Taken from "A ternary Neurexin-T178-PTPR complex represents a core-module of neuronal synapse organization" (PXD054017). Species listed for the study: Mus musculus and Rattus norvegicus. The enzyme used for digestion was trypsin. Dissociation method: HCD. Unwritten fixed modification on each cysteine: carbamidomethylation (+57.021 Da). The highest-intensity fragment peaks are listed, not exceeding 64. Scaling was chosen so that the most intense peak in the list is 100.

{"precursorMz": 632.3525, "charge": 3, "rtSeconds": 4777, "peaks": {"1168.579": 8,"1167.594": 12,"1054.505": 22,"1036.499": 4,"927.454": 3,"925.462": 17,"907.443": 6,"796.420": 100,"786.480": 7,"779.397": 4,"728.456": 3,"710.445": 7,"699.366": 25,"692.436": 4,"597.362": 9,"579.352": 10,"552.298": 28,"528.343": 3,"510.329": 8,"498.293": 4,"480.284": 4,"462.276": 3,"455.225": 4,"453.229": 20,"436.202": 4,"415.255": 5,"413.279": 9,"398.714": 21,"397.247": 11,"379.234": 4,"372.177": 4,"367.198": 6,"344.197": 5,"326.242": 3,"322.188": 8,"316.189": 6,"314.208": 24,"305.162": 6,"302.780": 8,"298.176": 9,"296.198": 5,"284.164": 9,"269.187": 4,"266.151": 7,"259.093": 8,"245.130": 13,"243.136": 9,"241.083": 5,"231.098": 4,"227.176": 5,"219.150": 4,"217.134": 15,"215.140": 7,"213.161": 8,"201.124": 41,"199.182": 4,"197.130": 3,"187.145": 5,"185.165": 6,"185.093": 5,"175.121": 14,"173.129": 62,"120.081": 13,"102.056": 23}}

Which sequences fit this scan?
* SLIVTTLLEEPFVMFR (confidence 99%)

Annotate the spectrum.
mz,ion
796.420,y6
173.129,a2
201.124,b2
552.298,y4
699.366,y5
314.208,b3
102.056,imm. E
1054.505,y8
398.714,y6++
453.229,y3
925.462,y7
217.134,internal PF-CO
175.121,y1
120.081,imm. F
245.130,internal PF
1167.594,y9
597.362,b6-H2O
243.136,internal LE
413.279,b4
298.176,internal TTL-H2O
322.188,y2
259.093,internal EE
213.161,internal IV
215.140,internal TL
710.445,b7-H2O
185.165,internal IV-CO
305.162,y2-NH3
316.189,internal TTL
344.197,internal PFV
415.255,internal IVTT
227.176,internal LI
187.145,internal TL-CO
241.083,internal EE-H2O
296.198,b3-H2O
1036.499,y8-H2O
372.177,internal LEE
199.182,internal LI-CO
231.098,internal EE-CO
779.397,y6-NH3
436.202,y3-NH3
728.456,b7
326.242,internal LIV
197.130,internal TL-H2O

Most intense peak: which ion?
m/z 796.420 = y6; the last 6 residues (PFVMFR), charge 1+.